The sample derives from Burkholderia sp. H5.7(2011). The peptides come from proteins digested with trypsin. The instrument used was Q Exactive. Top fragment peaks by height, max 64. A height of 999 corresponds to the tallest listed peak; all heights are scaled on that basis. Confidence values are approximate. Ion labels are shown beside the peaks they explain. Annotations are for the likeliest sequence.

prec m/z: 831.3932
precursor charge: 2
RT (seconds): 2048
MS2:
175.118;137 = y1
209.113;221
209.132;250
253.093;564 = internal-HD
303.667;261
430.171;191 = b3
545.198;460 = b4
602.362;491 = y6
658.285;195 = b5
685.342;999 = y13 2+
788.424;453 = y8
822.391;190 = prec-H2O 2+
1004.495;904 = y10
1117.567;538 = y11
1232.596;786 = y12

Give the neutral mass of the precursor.
The neutral mass is 1660.772 Da, from (m/z − 1.00728) × 2.

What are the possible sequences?
- YEHDLTDADVGALSR (confidence 0.99)

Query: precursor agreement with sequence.
Theory gives m/z 831.3919; the error is then +1.5 ppm.

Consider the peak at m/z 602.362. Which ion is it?
m/z 602.362 is assigned as y6, that is, the last 6 residues (VGALSR), charge 1+.